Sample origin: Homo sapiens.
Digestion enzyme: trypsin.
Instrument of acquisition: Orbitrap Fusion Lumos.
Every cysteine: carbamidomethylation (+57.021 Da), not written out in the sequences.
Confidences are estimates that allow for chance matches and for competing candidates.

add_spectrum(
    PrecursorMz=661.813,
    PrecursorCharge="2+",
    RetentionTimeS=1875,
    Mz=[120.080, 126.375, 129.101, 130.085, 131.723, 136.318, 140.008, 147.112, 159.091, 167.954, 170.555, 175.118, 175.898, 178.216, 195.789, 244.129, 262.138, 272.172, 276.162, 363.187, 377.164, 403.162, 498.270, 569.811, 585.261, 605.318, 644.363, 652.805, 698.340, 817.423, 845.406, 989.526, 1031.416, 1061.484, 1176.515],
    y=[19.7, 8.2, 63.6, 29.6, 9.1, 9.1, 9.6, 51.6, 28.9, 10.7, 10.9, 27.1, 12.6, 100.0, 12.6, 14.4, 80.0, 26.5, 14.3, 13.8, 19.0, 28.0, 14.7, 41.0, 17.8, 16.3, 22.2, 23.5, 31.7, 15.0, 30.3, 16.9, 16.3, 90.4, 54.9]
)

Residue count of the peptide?
Length: 11 residues.

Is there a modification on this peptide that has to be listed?
No modification to report.

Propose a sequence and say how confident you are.
1. PSRDELFTDDK [0.99]

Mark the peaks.
147.112 y1 | 262.138 y2 | 377.164 y3 | 585.261 b5 | 698.340 b6 | 845.406 b7 | 1061.484 b9 | 1176.515 b10 | 129.101 y1-H2O | 130.085 y1-NH3 | 244.129 y2-H2O | 652.805 prec-H2O^2 | 120.080 imm. F

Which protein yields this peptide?
Carnitine O-palmitoyltransferase 2, mitochondrial (CPT2, P23786), residues 229 to 239.

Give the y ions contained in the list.
y1, y2 and y3.